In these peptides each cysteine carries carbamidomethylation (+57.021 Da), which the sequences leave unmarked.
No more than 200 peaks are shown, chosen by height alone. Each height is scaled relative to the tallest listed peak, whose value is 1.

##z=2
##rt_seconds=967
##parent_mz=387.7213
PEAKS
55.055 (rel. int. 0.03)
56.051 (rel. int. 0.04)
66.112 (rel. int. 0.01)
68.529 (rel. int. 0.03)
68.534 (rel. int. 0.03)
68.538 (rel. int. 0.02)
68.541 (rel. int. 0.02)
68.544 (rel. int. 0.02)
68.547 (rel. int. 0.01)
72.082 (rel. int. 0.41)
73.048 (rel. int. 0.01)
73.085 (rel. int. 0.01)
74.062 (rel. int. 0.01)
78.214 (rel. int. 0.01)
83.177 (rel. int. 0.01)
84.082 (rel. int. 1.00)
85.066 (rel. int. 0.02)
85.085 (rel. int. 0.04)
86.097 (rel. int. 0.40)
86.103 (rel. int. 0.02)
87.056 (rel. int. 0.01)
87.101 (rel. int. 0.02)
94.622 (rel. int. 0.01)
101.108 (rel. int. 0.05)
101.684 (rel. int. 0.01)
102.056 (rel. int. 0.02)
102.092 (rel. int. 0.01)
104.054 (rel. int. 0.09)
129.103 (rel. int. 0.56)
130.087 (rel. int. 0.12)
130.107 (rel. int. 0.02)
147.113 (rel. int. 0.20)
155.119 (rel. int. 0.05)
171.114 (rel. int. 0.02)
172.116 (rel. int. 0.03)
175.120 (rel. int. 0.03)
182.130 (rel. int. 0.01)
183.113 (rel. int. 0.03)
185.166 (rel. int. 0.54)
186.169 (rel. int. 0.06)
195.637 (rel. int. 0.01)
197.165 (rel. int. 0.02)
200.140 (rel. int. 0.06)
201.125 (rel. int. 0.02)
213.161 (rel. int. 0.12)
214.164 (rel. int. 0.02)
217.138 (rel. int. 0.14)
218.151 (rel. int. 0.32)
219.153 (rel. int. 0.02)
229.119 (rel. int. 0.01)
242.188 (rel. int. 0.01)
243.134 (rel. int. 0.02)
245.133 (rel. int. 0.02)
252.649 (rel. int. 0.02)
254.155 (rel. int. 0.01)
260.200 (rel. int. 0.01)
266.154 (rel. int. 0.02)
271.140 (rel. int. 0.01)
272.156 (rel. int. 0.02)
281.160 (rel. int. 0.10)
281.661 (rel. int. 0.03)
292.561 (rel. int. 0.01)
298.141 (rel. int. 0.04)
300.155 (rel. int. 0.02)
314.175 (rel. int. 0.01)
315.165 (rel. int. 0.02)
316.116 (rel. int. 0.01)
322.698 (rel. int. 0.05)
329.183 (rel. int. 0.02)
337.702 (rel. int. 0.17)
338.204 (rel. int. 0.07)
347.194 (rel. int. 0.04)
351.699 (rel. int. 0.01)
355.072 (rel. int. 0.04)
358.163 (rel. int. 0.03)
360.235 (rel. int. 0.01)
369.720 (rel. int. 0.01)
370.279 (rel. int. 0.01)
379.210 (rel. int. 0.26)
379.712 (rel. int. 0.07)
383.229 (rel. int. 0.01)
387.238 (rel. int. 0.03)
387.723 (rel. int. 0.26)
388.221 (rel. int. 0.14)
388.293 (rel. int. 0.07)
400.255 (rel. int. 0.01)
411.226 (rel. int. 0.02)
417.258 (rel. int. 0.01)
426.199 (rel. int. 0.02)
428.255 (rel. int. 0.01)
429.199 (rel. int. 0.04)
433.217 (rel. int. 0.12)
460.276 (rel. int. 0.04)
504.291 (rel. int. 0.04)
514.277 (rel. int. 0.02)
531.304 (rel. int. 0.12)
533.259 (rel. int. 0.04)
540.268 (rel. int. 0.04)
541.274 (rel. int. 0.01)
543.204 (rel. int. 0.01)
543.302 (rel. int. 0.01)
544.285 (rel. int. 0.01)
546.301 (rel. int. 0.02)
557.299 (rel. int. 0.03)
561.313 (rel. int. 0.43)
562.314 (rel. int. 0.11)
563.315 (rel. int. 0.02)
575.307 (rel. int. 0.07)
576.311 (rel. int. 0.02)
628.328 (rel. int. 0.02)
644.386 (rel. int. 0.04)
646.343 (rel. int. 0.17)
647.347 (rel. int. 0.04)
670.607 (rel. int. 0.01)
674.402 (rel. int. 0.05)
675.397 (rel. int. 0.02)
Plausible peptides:
1) KADIEAK (prob. 99%)
PTMs: none
Calculated monoisotopic mass: 773.4283 Da
Precursor error: -0.3 ppm
Matched intensity: 54%
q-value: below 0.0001
Organism: Staphylococcus aureus
Observed mass: 773.428 Da
Order taken from the database: none
Ion assignments:
| m/z | ion |
|---|---|
| 84.082 | imm K-NH3 |
| 85.085 | imm K-NH3+i |
| 86.097 | imm L/I |
| 87.101 | imm L/I+i |
| 101.108 | a1 |
| 102.056 | imm E |
| 129.103 | y1-H2O |
| 130.087 | y1-NH3 |
| 130.107 | y1-H2O+i |
| 147.113 | y1 |
| 182.130 | b2-H2O |
| 183.113 | b2-NH3 |
| 200.140 | b2 |
| 201.125 | y2-NH3 |
| 218.151 | y2 |
| 219.153 | y2+i |
| 298.141 | b3-NH3 |
| 300.155 | int(ADI) |
| 314.175 | int(IEA) |
| 315.165 | b3 |
| 329.183 | y3-H2O |
| 347.194 | y3 |
| 358.163 | int(DIE) |
| 379.210 | precursor-NH3²⁺ |
| 379.712 | precursor-NH3²⁺+i |
| 387.723 | precursor²⁺ |
| 388.221 | precursor²⁺+i |
| 400.255 | a4 |
| 411.226 | b4-NH3 |
| 428.255 | b4 |
| 429.199 | int(ADIE) |
| 460.276 | y4 |
| 540.268 | b5-NH3 |
| 541.274 | b5-NH3+i |
| 557.299 | b5 |
| 575.307 | y5 |
| 576.311 | y5+i |
| 628.328 | b6 |
| 646.343 | y6 |
| 647.347 | y6+i |
Likely co-fragmented peptide: VLGGSGRK/2 at m/z 387.23, with b2 213.161, y3 360.235, y5 504.291, y6 561.313, y7 674.402

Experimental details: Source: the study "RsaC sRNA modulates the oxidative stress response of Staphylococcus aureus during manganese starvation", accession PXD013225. Source organism: Staphylococcus aureus. Sample conditions: material: cytoplasmic proteins; method: label-free nanoLC-MS/MS. Digestion protease: trypsin.